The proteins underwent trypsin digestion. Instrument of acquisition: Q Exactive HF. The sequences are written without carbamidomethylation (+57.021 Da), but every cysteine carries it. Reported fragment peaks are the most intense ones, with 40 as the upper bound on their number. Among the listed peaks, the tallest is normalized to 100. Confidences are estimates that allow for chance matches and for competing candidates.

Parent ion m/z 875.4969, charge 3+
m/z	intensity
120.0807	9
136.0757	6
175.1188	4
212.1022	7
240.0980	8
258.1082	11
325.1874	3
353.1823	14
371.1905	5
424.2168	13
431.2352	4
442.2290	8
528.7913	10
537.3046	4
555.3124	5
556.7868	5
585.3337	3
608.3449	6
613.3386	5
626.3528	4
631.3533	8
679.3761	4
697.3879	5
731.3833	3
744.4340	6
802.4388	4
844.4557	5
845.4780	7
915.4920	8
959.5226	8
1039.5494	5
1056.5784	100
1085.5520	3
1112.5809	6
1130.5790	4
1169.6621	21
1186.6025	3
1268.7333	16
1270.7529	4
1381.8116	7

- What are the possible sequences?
  1) EQLAIAAFAQSLLVIPNTLTVNAAR - 99%

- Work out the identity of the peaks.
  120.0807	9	imm F
136.0757	6	unknown
175.1188	4	y1
212.1022	7	int PN
240.0980	8	b2-18
258.1082	11	b2
325.1874	3	int IPN
353.1823	14	b3-18
371.1905	5	b3
424.2168	13	b4-18
431.2352	4	y4
442.2290	8	b4
528.7913	10	y10^2+
537.3046	4	b5-18
555.3124	5	b5
556.7868	5	unknown
585.3337	3	y11^2+
608.3449	6	b6-18
613.3386	5	y6-18
626.3528	4	b6
631.3533	8	y6
679.3761	4	b7-18
697.3879	5	b7
731.3833	3	unknown
744.4340	6	y7
802.4388	4	unknown
844.4557	5	b8
845.4780	7	y8
915.4920	8	b9
959.5226	8	y9
1039.5494	5	y10-17
1056.5784	100	y10
1085.5520	3	unknown
1112.5809	6	b11-18
1130.5790	4	b11
1169.6621	21	y11
1186.6025	3	unknown
1268.7333	16	y12
1270.7529	4	unknown
1381.8116	7	y13

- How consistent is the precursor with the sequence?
  We calculate m/z 875.4972, so the error is -0.3 ppm.

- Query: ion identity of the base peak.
  You are looking at y10 at m/z 1056.5784, which corresponds to the last 10 residues (PNTLTVNAAR), charge 1+.